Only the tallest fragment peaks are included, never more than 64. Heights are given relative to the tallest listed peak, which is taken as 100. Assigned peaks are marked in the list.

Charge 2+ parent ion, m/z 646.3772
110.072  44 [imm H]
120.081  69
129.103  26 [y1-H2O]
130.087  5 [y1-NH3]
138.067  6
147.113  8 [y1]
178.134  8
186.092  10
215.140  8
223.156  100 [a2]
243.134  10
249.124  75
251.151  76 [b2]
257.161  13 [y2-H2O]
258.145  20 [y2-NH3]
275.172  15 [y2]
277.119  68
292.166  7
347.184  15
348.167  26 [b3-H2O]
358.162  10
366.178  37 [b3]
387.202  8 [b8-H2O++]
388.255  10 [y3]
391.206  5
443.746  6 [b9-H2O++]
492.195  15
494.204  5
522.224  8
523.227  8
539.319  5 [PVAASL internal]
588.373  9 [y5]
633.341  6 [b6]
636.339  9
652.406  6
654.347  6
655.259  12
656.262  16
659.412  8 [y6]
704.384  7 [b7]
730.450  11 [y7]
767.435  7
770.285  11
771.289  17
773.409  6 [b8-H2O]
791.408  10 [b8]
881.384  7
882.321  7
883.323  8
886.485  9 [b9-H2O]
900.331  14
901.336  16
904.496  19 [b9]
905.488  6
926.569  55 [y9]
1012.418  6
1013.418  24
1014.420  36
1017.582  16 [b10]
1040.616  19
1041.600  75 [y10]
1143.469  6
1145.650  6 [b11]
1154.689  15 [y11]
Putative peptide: HIN[+0.9840]PVAASLIQK (0.99)
Modified residues: deamidation on N3; Formula: C58H98N16O17; Calculated monoisotopic mass: 1290.7296 Da; Error: +7.9 ppm; Explained intensity: 54%; Backbone bonds with an ion: 10 of 11; From protein: Serine/threonine-protein kinase PLK1 (PLK1, P53350); Species: Homo sapiens; Stretches of unproven order: P4-V5

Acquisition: Source species: Homo sapiens. Digestion: trypsin. Method used for fragmentation: HCD.